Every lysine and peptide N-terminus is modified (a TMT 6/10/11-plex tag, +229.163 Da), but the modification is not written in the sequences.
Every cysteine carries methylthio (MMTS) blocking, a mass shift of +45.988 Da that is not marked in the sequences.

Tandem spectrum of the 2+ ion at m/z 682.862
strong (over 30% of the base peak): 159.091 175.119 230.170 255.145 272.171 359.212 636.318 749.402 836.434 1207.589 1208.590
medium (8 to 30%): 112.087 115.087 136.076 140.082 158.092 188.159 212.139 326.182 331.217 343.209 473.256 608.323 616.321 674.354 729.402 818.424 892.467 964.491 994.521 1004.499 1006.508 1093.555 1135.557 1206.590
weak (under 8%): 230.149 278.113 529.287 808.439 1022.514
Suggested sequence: ENYLSWAPR
ID confidence: very high, 99%
Other possibilities: -
Mods: only the fixed ones; Elemental formula: C60[13C]4H94N15[15N]O17; Bond coverage: 8 of 8; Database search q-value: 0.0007; Protein's organism: Oryctolagus cuniculus; Neutral mass: 1363.709 Da; Residues whose order the peaks leave open: none
What each peak is:
175.12 → y1
272.17 → y2
343.21 → y3
529.29 → y4
616.32 → y5
729.40 → y6
892.47 → y7
1006.51 → y8
359.21 → b1
473.26 → b2
636.32 → b3
749.40 → b4
836.43 → b5
1022.51 → b6
1093.56 → b7
158.09 → y1-17
255.15 → y2-17
326.18 → y3-17
818.42 → b5-18
1004.50 → b6-18
331.22 → a1
608.32 → a3
808.44 → a5
994.52 → a6
674.35 → p-17^2
278.11 → internal NY
112.09 → immonium R-17
136.08 → immonium Y
159.09 → immonium W
230.17 → intact tag

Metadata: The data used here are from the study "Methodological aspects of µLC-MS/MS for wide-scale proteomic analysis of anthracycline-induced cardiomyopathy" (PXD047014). The sample under study is from Oryctolagus cuniculus. Digestion: trypsin. Acquisition details: instrument Q Exactive, fragmentation HCD.